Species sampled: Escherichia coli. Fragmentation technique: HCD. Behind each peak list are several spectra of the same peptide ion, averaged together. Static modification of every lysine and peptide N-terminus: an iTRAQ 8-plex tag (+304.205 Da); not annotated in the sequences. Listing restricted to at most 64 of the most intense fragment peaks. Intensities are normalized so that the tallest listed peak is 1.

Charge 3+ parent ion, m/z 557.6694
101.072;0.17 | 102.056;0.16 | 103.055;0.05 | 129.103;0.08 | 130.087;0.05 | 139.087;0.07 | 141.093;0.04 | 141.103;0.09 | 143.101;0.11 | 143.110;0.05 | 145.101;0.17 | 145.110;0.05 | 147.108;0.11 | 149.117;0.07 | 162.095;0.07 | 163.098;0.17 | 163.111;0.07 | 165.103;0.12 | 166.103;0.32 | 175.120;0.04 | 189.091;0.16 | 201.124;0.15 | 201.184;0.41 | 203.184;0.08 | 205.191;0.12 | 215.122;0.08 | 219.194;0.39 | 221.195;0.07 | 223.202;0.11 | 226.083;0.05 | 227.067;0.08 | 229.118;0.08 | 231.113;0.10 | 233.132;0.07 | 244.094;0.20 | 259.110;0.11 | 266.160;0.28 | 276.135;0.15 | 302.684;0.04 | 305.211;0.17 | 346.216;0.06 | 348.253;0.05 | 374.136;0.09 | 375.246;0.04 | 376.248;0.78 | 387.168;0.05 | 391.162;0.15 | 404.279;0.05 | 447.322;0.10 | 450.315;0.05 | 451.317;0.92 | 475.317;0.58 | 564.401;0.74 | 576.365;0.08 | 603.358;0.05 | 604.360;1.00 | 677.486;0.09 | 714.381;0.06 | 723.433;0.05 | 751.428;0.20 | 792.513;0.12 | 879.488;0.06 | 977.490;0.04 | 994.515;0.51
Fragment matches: 451.317: y1, 564.401: y2, 677.486: y3, 792.513: y4, 376.248: b1, 475.317: b2, 604.360: b3, 751.428: b4, 879.488: b5, 994.515: b6, 977.490: b6-NH3, 348.253: a1, 447.322: a2, 576.365: a3, 723.433: a4, 201.124: int(VE-CO), 229.118: int(VE), 244.094: int(QD), 276.135: int(FQ), 391.162: int(FQD), 101.072: imm Q, 102.056: imm E, 305.211: cleaved tag
Top hit: AVEFQDILK (firm, 99%)
Modifications: only the fixed ones | Monoisotopic mass: 1669.9864 Da | Protein: Aspartate ammonia-lyase (aspA, P0AC38) | Position in protein: 178-186 | Order not fixed by the main ion series: none